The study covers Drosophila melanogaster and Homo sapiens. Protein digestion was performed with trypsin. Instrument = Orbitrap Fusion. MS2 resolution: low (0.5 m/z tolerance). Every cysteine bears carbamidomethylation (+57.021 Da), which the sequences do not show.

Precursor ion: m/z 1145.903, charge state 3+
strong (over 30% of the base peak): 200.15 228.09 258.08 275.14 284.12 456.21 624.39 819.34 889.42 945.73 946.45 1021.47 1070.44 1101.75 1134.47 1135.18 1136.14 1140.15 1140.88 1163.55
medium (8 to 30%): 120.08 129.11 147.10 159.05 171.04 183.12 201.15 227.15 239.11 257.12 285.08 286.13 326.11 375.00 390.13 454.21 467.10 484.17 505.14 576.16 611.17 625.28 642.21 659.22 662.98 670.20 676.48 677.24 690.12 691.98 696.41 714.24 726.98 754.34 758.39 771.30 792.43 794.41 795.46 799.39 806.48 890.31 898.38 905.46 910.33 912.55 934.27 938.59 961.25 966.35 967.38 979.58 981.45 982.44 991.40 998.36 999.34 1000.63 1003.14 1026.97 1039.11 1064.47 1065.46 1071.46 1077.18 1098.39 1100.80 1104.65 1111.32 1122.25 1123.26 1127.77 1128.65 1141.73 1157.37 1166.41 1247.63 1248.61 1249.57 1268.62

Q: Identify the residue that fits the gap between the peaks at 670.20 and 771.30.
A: That is a gap of 101.10, so it matches threonine (T) (residue mass 101.05).

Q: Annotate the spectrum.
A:
  120.08 imm. F
  147.10 y1
  159.05 imm. W
  200.15 a2
  228.09 b2
  257.12 y2-H2O
  275.14 y2
  390.13 y3
  505.14 y4
  576.16 y5
  670.20 b6
  754.34 b7-NH3
  771.30 b7
  819.34 y8
  889.42 b16^2 or y24^3
  898.38 y16^2
  946.45 b17^2
  966.35 y9
  967.38 y9 isotope
  991.40 y17^2
  1021.47 y28^3
  1026.97 y18^2
  1070.44 y29^3
  1134.47 y20^2
  1140.15 p-H2O^3
  1166.41 y11

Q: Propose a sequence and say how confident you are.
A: {"NIFTGHTAVVEDVAWHLLHESLFGSVADDQK": 0.98}

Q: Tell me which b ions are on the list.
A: b2, b6, b7 and b17.

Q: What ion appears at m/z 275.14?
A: At m/z 275.14: y2, corresponding to the last 2 residues (QK), charge 1+.